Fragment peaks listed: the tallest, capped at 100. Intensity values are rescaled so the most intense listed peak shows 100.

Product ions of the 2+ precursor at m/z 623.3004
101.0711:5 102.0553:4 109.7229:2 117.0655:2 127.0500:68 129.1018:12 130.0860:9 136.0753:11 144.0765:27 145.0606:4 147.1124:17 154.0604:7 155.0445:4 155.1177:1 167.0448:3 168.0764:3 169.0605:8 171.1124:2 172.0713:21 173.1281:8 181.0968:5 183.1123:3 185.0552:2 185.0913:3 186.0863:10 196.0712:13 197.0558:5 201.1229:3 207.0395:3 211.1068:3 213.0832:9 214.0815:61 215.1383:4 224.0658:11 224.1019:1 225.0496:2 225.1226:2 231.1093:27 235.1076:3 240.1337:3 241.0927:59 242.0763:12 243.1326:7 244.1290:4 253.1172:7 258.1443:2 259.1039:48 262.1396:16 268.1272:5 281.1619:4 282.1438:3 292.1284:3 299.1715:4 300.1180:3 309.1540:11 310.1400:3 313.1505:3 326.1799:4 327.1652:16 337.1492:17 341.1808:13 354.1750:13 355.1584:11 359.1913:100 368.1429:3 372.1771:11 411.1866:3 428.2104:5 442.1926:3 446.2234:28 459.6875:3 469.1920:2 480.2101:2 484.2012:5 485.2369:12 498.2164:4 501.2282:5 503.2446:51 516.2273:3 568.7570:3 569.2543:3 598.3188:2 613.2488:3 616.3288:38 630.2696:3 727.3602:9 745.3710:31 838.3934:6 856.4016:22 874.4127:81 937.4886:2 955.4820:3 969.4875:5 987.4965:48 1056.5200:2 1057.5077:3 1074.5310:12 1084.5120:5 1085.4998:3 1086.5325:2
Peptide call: [Carbamidomethyl]-NSIEELGSPDK (more likely than not)
Precursor neutral mass: 1244.586 Da
Fragment assignments:
102.06,imm E
117.07,int GS-CO
127.05,int GS-H2O
129.10,y1-H2O
130.09,y1-NH3
144.08,a1
145.06,int GS
147.11,y1
171.11,int LG
172.07,b1
173.13,int SI-CO
183.11,int SI-H2O
185.09,int SP
201.12,int SI
215.14,int IE-CO
225.12,int IE-H2O
231.11,a2
240.13,int LGS-H2O
241.09,b2-H2O
242.08,b2-NH3
243.13,int IE
244.13,y2-H2O
258.14,int LGS
259.10,b2
262.14,y2
300.12,int SPD
341.18,y3-H2O
354.18,b3-H2O
355.16,b3-NH3
359.19,y3
372.18,int IEE
428.21,y4-H2O
446.22,y4
484.20,b4-NH3
485.24,y5-H2O
501.23,b4
503.24,y5
598.32,y6-H2O
613.25,b5-NH3
616.33,y6
630.27,b5
727.36,y7-H2O
745.37,y7
856.40,y8-H2O
874.41,y8
969.49,y9-H2O
987.50,y9
1056.52,y10-H2O
1057.51,y10-NH3
1074.53,y10

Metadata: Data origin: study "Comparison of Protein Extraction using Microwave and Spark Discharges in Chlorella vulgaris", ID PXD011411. Origin (species): Chlorella vulgaris. Sample conditions: material: whole cells; treatment: spark discharge; extract: pellet; time: directly processed. Digested with trypsin. Acquired on Q Exactive with HCD.